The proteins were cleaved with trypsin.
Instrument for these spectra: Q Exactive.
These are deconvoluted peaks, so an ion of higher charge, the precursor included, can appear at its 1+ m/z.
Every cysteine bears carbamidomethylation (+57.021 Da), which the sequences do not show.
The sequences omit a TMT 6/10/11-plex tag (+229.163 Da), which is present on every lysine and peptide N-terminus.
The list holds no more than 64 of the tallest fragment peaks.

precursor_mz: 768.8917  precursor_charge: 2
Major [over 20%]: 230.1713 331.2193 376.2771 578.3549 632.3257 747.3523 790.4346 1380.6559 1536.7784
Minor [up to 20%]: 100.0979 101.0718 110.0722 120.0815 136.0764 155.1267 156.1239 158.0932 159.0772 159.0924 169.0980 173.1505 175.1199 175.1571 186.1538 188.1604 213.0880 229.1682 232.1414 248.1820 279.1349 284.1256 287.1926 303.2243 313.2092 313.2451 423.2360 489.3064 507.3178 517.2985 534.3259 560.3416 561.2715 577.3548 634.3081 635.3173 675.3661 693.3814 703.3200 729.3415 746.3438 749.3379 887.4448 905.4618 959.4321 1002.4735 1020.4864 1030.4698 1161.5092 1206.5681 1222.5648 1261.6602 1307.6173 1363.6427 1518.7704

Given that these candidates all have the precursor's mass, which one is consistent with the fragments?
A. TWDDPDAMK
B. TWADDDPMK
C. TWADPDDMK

The answer is A.

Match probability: 99%
Ions assigned: 1536.78 (parent+), 747.35 (b4+), 790.43 (y5+), 230.17 (intact tag), 578.35 (y3+), 632.33 (b3+), 376.28 (y1+), 331.22 (b1+), 959.43 (b6+), 905.46 (y6+), 303.22 (a1+), 507.32 (y2+), 675.37 (y4-H2O+), 1206.57 (y8+), 517.30 (b2+), 1030.47 (b7+), 1020.49 (y7+), 1161.51 (b8+), 159.09 (W immonium), 693.38 (y4+), 284.13 (int PDA), 729.34 (b4-H2O+), 489.31 (a2+), 560.34 (y3-H2O+), 887.44 (y6-H2O+), 213.09 (int DP), 1002.47 (y7-H2O+)